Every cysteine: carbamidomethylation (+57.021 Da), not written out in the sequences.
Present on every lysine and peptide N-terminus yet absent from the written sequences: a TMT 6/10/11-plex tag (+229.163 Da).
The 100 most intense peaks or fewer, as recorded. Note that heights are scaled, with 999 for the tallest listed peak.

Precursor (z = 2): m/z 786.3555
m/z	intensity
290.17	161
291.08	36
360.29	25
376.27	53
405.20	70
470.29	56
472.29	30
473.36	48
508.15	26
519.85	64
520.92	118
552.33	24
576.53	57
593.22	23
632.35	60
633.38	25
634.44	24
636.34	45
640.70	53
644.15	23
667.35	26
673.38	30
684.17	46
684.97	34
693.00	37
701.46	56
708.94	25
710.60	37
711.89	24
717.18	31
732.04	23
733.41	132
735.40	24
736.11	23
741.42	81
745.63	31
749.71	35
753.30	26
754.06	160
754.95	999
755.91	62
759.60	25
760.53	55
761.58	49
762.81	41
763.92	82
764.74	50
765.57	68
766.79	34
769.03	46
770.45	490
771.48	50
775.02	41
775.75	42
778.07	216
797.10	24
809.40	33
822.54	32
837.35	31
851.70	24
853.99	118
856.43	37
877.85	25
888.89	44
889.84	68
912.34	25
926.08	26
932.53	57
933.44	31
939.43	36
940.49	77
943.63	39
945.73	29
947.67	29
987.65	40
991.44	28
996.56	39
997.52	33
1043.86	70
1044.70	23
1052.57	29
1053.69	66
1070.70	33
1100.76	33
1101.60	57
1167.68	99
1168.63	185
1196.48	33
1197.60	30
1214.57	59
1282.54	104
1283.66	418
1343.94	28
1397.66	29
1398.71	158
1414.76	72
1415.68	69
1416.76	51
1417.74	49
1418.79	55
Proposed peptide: ELCCFLDDDR (0.90)
PTMs: only the fixed ones; Formula: C62[13C]4H103N16[15N]O23S2; Precursor error: +0.4 ppm; Cleavages seen: 7 of 9; Species: Homo sapiens; Stretches of unproven order: E1-L2, C4-F5
Marked peaks: 290.17 y2, 405.20 y3, 472.29 b2, 632.35 b3, 939.43 b5, 940.49 y7, 1052.57 b6, 1167.68 b7, 1196.48 y9-NH3, 1197.60 y9-NH3 M+1, 1282.54 b8, 1397.66 b9

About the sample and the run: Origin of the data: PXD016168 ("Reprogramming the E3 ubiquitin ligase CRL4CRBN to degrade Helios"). In terms of species, the sample is from Homo sapiens. Experimental condition: run type: fraction series; strain: Jurkat; material: cells; health: T-cell acute lymphoblastic leukemia cell line; time: 4 hours; tmt channels: vehicle (DMSO) x3, ALV1 1 µM, ALV2 1 µM; fraction: 12. Cleaved with trypsin. The measurements used Orbitrap Fusion Lumos as the mass spectrometer and CID for fragmentation. Expect fragment mass errors of up to 0.5 m/z.